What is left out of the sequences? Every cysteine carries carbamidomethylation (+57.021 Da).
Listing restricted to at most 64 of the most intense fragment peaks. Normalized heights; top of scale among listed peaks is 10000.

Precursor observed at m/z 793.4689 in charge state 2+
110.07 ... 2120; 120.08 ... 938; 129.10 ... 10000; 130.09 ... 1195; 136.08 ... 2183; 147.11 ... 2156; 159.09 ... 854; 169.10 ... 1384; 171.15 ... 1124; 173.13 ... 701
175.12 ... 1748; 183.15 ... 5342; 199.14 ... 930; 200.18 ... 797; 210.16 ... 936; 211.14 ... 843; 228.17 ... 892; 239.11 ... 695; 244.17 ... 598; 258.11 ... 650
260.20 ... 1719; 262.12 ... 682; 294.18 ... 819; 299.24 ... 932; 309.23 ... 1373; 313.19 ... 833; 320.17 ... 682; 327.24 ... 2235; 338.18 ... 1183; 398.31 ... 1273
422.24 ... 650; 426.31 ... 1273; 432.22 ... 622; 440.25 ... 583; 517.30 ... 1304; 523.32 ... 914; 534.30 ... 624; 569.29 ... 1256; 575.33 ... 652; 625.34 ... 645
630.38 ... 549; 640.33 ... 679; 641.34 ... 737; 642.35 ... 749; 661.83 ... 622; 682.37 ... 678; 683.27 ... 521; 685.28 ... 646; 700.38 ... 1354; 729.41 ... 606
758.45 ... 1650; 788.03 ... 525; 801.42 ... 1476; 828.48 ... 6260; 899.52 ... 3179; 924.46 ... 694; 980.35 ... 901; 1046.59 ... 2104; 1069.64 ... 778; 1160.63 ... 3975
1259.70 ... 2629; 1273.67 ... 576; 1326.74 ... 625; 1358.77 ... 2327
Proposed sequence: KVVVNFAPTIQEIK (almost certain, 99%)
Mods: none; Chemical formula: C74H124N18O20; Monoisotopic mass: 1584.9239 Da; Mass error: -0.4 ppm; Intensity explained: 68%; Protein's organism: Homo sapiens; Neutral mass: 1584.923 Da; Stretches of unproven order: K1-V2, P8-T9, Q11-E12
Fragment annotation: 129.10 [y1-H2O+] | 828.48 [y7+] | 1160.63 [y10+] | 899.52 [y8+] | 1259.70 [y11+] | 1358.77 [y12+] | 327.24 [b3+] | 147.11 [y1+] | 1046.59 [y9+] | 260.20 [y2+] | 758.45 [b7+] | 169.10 [int. AP] | 309.23 [b3-H2O+] | 517.30 [y4+] | 398.31 [a4+] | 426.31 [b4+] | 569.29 [int. PTIQE] | 130.09 [y1-NH3+] | 171.15 [int. VV-CO] | 120.08 [immonium F] | 210.16 [b2-H2O+] | 299.24 [a3+] | 199.14 [int. VV] | 523.32 [b5-NH3+] | 228.17 [b2+] | 211.14 [b2-NH3+] | 313.19 [int. VVN] | 200.18 [a2+] | 1069.64 [b10+] | 262.12 [int. NF] | 682.37 [int. PTIQEI] | 258.11 [int. QE] | 1326.74 [b12+] | 432.22 [int. VNFA] | 440.25 [int. PTIQ] | 630.38 [y5+]

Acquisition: The specimen is from Homo sapiens. The sample: material: urine; clinical group: healthy; extract: protein fraction (ultrafiltration retentate, digested); fraction: fraction 6; method: LC-MS/MS, Q Exactive. How were the ions fragmented? By HCD.